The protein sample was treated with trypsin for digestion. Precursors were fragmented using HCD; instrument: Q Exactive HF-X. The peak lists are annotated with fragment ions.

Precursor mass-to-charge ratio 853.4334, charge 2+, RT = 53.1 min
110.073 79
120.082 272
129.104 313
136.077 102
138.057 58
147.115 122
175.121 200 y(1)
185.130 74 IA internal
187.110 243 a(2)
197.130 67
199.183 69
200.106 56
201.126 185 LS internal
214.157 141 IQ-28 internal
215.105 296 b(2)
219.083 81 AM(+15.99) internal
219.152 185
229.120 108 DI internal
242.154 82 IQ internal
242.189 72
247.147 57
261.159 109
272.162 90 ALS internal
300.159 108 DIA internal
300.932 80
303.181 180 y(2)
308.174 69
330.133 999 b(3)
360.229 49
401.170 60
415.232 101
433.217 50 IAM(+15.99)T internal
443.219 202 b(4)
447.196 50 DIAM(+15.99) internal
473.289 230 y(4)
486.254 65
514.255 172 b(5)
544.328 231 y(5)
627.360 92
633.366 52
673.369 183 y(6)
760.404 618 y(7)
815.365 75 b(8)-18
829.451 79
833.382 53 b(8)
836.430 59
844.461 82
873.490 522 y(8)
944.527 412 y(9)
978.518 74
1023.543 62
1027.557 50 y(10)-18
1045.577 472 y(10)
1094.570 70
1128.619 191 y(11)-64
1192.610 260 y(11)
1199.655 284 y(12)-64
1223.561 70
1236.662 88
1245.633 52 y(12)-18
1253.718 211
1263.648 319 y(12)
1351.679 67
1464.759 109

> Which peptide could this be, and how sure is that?
* DVDIAM(+15.99)TALSEAGIQR - very high, 99%

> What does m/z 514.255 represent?
The peak at m/z 514.255 is the ion b(5), which here means the first 5 residues (DVDIA), charge 1+.

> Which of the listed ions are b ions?
b2, b3, b4, b5 and b8.

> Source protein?
Malonyl CoA-acyl carrier protein transacylase (KII88_02125, A0AB35FY53, Leuconostoc gelidum), residues 172 to 187.